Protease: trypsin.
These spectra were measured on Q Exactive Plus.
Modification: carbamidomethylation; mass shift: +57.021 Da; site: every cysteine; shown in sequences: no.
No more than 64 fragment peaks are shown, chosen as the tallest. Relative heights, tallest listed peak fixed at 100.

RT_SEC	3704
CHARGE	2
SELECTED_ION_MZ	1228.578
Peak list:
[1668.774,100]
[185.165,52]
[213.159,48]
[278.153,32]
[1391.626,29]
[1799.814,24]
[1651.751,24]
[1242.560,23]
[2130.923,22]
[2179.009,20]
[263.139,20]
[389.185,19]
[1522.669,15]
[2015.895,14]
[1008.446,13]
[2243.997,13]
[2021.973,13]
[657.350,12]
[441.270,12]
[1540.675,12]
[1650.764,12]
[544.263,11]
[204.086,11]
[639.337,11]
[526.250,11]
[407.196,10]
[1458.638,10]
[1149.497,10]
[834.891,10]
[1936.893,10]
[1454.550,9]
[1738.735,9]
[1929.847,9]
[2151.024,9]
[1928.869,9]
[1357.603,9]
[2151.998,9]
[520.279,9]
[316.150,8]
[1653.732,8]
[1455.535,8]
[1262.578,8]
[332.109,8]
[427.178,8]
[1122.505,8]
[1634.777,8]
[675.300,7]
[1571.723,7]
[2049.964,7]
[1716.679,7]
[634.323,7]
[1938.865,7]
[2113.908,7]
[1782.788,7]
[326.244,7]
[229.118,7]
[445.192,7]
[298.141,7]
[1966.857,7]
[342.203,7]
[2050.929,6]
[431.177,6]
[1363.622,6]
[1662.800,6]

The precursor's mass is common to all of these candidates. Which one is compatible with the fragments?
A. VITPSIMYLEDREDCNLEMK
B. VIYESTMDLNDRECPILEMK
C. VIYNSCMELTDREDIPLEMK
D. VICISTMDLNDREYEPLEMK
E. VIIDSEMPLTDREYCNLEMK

The peptide is VIIDSEMPLTDREYCNLEMK (E). Totals of matched b and y ions: 11 for A, 9 for B, 10 for C, 12 for D and 25 for E.

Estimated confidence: very high, 99%
Peaks accounted for: y2 at 278.15, y3 at 407.20, y4 at 520.28, y5 at 634.32, y9 at 1242.56, y10 at 1357.60, y11 at 1458.64, y12 at 1571.72, y13 at 1668.77, y13++ at 834.89, y14 at 1799.81, y15 at 1928.87, y16 at 2015.90, y16++ at 1008.45, y17 at 2130.92, y18 at 2244.00, y18++ at 1122.51, b2 at 213.16, b3 at 326.24, b4 at 441.27, b6 at 657.35, b14 at 1662.80, b16 at 1936.89, b17 at 2049.96, b18 at 2179.01, y3-H2O at 389.19, y13-H2O at 1650.76, y13-NH3 at 1651.75, y14-NH3 at 1782.79, y17-NH3 at 2113.91, b6-H2O at 639.34, a2 at 185.17, a17 at 2021.97, a18 at 2151.02, int. ID at 229.12, int. IDS-H2O at 298.14, int. IDS at 316.15, int. DSE at 332.11, int. IID at 342.20, int. IDSE at 445.19